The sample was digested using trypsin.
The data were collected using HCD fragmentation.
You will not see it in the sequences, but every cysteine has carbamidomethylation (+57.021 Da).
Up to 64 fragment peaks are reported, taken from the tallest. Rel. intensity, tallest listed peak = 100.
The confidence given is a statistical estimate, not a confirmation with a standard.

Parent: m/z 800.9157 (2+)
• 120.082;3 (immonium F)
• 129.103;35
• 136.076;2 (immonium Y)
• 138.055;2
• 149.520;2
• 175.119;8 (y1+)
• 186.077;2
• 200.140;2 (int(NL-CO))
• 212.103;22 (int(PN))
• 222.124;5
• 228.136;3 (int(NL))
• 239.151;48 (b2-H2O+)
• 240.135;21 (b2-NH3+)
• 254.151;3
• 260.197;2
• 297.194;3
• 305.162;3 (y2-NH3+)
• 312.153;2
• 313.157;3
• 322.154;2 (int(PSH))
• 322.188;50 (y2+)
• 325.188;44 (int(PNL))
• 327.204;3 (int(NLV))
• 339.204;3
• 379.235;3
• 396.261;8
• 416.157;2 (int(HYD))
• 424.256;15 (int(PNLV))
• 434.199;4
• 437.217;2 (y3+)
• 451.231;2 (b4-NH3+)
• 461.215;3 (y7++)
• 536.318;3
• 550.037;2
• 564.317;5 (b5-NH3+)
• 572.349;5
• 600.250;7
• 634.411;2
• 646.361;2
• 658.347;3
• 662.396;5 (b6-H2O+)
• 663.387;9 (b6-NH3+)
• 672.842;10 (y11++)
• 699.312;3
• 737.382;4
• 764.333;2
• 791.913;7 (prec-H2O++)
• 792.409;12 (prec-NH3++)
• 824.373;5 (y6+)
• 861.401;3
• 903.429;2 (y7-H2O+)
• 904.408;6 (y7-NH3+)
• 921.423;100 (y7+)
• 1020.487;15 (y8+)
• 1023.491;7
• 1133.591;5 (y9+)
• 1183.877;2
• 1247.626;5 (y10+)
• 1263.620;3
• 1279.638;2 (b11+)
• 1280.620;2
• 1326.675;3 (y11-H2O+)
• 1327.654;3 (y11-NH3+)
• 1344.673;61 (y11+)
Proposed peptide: QKPNLVPSHYDFR, 99%
Mods: none; Chemical formula: C73H109N21O20; Precursor mass error: +0.7 ppm; Intensity explained: 79%; Cleavages seen: 9 of 12; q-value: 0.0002; Precursor neutral mass: 1599.817 Da; Order taken from the database: Q1-K2, S8-Y10